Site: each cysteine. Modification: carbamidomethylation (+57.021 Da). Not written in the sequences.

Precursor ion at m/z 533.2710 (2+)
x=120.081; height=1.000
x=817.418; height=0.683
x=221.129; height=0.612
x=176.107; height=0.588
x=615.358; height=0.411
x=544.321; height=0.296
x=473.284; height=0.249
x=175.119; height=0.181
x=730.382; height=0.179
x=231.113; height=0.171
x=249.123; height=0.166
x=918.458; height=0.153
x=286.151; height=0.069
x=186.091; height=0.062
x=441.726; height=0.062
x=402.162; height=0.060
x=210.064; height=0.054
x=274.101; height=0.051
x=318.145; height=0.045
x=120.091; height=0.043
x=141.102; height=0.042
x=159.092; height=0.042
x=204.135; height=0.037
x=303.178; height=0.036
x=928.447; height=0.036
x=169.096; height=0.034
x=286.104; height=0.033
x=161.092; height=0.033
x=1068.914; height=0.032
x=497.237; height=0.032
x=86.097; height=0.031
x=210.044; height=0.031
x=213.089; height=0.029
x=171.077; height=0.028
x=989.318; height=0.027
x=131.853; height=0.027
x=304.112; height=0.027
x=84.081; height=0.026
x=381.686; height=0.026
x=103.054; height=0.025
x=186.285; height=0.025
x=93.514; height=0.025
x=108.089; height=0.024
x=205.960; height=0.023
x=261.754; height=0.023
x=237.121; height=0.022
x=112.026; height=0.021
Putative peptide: FTSDAAGIQR
Assignment confidence: confident
Source protein: VWFA domain-containing protein (kola-4, Q9XUT9) | Protein positions: 483-492 | Order not shown by the fragments: G7-I8
Annotation:
120.08,Imm-F
817.42,y8
221.13,a2
615.36,y6
544.32,y5
473.28,y4
175.12,y1
730.38,y7
231.11,b2-H2O
249.12,b2
918.46,y9
286.15,y2-NH3
274.10,internal SDA
318.15,b3-H2O
303.18,y2
286.10,internal TSD-H2O
86.10,Imm-L/I
304.11,internal TSD

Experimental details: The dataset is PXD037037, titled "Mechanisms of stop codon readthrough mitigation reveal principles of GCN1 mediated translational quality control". The study's record names Caenorhabditis elegans and Homo sapiens. Digestion protease: trypsin. The peptide ions were fragmented by HCD; the mass spectrometer was Q Exactive HF.